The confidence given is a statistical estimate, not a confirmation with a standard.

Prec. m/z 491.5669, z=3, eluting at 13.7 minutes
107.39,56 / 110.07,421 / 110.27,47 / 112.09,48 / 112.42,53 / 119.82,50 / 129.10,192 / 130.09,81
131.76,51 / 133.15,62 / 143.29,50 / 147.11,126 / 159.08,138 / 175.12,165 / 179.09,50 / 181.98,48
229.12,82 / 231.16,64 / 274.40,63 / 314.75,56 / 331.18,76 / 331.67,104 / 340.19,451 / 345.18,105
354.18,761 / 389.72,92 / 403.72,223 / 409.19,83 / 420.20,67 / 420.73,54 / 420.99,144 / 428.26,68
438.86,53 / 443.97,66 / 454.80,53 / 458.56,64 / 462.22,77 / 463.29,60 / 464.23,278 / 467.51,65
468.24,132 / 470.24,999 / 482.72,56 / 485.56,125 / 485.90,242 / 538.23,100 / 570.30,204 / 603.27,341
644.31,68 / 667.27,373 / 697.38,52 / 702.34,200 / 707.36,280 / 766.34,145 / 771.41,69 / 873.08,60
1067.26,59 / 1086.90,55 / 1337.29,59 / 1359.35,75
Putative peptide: QRPTSHVEESM[+15.9949]R, confident, 99%
Modified residues: oxidation on M11 | Molecular formula: C58H97N21O22S | Bonds covered: 6 of 11 | Protein: Kinesin-like kinetochore motor protein CENP-meta (cmet, Q9NCG0) | Position in protein: 893-904 | Measured neutral mass: 1471.679 Da
Peak labels: 470.24 is p-CH4SO^3; 354.18 is b6^2; 110.07 is Imm-H; 667.27 is y5; 603.27 is y5-CH4SO; 707.36 is b6; 485.90 is p-NH3^3; 403.72 is b7^2; 570.30 is b5; 702.34 is y6-CH4SO; 175.12 is y1; 766.34 is y6; 468.24 is b8^2; 485.56 is p-H2O^3; 345.18 is b6-H2O^2; 538.23 is y4; 409.19 is y3; 112.09 is Imm-R-NH3

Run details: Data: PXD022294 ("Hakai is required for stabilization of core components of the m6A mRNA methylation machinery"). In terms of species, the sample is from Drosophila melanogaster. The sample: strain: S2R+; material: cells; genotype: control knockdown (lacZ dsRNA). Enzyme: trypsin. Mass spectrometer Q Exactive Plus, fragmentation HCD.